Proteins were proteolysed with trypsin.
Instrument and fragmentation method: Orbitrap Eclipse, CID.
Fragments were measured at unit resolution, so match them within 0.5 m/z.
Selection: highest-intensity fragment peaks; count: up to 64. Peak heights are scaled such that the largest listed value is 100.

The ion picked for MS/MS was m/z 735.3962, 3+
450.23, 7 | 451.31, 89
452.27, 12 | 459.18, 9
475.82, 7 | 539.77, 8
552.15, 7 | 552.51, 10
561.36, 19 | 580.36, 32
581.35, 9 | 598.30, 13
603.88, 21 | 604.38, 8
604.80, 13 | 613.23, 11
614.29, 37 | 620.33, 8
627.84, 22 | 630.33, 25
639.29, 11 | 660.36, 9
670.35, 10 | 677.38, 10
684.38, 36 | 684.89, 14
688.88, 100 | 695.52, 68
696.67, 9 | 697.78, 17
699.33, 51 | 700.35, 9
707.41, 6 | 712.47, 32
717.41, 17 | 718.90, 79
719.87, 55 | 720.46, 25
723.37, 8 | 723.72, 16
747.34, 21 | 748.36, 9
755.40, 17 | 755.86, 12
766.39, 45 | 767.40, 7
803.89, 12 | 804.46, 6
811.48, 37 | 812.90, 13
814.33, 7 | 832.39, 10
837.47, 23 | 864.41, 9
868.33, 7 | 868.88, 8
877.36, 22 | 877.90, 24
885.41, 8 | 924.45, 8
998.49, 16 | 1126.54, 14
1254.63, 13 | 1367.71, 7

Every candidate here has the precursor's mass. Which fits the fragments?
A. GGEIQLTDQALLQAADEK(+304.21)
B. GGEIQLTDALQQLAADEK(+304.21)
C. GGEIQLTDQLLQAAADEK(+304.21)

B, that is, GGEIQLTDALQQLAADEK(+304.21). Matching the b and y ions to the spectrum gives 13 for A, 19 for B and 11 for C.

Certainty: secure
Identified fragments:
* 451.31 = y1
* 452.27 = y1 iso1
* 475.82 = y6++
* 539.77 = y7++
* 580.36 = y2
* 581.35 = y2 iso1
* 598.30 = b6
* 603.88 = y8++
* 627.84 = b12++
* 660.36 = y9++
* 677.38 = y3-H2O
* 684.38 = b13++
* 695.52 = y3
* 696.67 = y3 iso1
* 699.33 = b7
* 700.35 = b7 iso1
* 755.40 = b15++
* 766.39 = y4
* 767.40 = y4 iso1
* 803.89 = y12++ or b16-H2O++
* 812.90 = b16++
* 814.33 = b8
* 837.47 = y5
* 877.90 = b17++
* 885.41 = b9
* 924.45 = y14++
* 998.49 = b10
* 1126.54 = b11
* 1254.63 = b12
* 1367.71 = b13